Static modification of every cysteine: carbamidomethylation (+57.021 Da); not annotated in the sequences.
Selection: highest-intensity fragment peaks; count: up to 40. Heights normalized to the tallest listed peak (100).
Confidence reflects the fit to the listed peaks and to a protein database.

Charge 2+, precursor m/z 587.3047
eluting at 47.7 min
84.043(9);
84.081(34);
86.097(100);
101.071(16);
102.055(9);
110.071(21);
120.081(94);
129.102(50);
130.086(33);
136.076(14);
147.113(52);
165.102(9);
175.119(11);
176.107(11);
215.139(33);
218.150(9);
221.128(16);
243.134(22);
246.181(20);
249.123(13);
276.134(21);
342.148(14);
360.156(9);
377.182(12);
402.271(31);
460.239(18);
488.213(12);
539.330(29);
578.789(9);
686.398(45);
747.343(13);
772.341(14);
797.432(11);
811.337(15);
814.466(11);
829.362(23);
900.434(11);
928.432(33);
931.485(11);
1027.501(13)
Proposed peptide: (-17.03)-QTFQFHGVVK - near certain
PTMs: cyclisation to pyroglutamate on the N-terminus | Intensity explained: 69% | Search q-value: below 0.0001 | Protein: Sulfite reductase [NADPH] subunit beta (SMACR_07163, A0A8S8ZTY8) | Species: Sordaria macrospora
Annotated peaks: 84.043 [a1+], 84.081 [imm(K-NH3)], 101.071 [imm(Q)], 110.071 [imm(H)], 120.081 [imm(F)], 129.102 [y1-H2O+], 130.086 [y1-NH3+], 147.113 [y1+], 221.128 [int TF-CO], 246.181 [y2+], 249.123 [int TF], 276.134 [int FQ], 342.148 [b3-H2O+], 360.156 [b3+], 377.182 [int TFQ], 402.271 [y4+], 488.213 [b4+], 539.330 [y5+], 578.789 [precursor-NH3++], 686.398 [y6+], 772.341 [b6+], 797.432 [y7-NH3+], 829.362 [b7+], 900.434 [a8+], 928.432 [b8+], 1027.501 [b9+]

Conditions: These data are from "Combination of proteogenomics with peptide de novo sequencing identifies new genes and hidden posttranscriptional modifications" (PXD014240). Sample: Sordaria macrospora. Digested with trypsin.